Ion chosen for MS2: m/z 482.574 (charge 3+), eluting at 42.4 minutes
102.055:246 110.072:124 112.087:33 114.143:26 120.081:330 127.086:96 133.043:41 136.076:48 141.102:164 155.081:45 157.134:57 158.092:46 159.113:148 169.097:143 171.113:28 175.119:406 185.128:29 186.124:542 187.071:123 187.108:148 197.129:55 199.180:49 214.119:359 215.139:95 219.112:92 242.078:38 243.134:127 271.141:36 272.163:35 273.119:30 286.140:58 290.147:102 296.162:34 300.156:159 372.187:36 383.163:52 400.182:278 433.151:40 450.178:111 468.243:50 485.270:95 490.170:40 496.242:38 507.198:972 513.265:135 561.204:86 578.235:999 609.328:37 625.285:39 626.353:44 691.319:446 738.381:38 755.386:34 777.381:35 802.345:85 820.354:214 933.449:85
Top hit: NVGEIIELAGC(cam)DR
Estimated confidence: 99%
Alternative assignments: none in contention
Modifications: carbamidomethylation on C11 | Elemental formula: C59H100N18O22S | Monoisotopic mass: 1444.6980 Da | Intensity explained: 78% | Bond coverage: 11 of 12 | Precursor neutral mass: 1444.700 Da
Ion assignments: 175.119 = y1, 290.147 = y2, 450.178 = y3, 507.198 = y4, 578.235 = y5, 691.319 = y6, 820.354 = y7, 933.449 = y8, 214.119 = b2, 271.141 = b3, 400.182 = b4, 513.265 = b5, 626.353 = b6, 755.386 = b7, 158.092 = y1-NH3, 273.119 = y2-NH3, 433.151 = y3-NH3, 490.170 = y4-NH3, 561.204 = y5-NH3, 802.345 = y7-H2O, 383.163 = b4-NH3, 496.242 = b5-NH3, 609.328 = b6-NH3, 186.124 = a2, 372.187 = a4, 485.270 = a5, 157.134 = internal LA-CO, 185.128 = internal LA, 187.071 = internal GE, 215.139 = internal EI-CO, 243.134 = internal EI, 286.140 = internal VGE, 300.156 = internal GEI, 102.055 = imm. E, 112.087 = imm. R-NH3, 133.043 = imm. C(cam)

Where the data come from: The protease here was trypsin. Tandem mass spectra were obtained on Q Exactive HF by means of HCD fragmentation.